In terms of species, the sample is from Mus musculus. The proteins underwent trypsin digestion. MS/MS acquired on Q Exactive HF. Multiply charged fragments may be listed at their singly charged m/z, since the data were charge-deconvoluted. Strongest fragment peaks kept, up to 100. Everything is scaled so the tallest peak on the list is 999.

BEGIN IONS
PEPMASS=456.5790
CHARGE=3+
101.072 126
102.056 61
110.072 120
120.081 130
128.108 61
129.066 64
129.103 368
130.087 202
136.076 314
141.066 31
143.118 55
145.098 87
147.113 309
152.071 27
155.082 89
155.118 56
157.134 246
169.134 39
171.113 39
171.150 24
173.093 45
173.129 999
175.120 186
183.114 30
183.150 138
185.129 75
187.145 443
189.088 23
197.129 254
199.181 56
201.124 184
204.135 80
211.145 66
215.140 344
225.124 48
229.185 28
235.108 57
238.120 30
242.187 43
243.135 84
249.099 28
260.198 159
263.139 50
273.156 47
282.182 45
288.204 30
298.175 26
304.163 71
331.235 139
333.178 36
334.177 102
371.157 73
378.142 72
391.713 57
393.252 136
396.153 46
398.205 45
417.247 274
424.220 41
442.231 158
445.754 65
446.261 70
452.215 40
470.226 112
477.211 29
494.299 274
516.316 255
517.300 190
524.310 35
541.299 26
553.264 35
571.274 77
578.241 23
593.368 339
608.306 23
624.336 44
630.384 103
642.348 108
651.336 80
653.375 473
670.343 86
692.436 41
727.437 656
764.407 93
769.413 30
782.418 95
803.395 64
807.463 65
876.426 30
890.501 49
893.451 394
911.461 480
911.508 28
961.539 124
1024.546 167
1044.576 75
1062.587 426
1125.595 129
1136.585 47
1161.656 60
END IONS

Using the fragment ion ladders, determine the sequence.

Neutral mass 1366.715 Da (precursor m/z 456.5790, 3+).

The y ions, taken from the C-terminus, build up from water plus a proton (19.018):
y1 175.120: +156.102 = R
y2 304.163: +129.043 = E
y3 417.247: +113.084 = L/I
y4 516.316: +99.069 = V
y5 653.375: +137.059 = H
y6 782.418: +129.043 = E
y7 911.461: +129.043 = E
y8 1024.546: +113.085 = L/I
y9 1125.595: +101.049 = T
Last y ion to whole peptide (MH+): 242.13 = a gap consistent with E + L/I, or K + N

That gives {242.13}TLEEHVLER; these steps do not settle the rest. Read L as L or I.

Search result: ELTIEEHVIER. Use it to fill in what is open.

EL weighs 242.127, for the gap of 242.13.
The peptide's calculated mass is 1366.709 Da.

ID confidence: almost certain, 99%
Interpreted peaks:
102.06 a1
110.07 immonium H
175.12 y1
215.14 a2
225.12 b2-H2O
243.14 b2
304.16 y2
378.14 int EEH-H2O
391.71 y6²⁺
396.15 int EEH
417.25 y3
516.32 y4
653.38 y5
764.41 y6-H2O
782.42 y6
893.45 y7-H2O
911.46 y7
1024.55 y8
1125.60 y9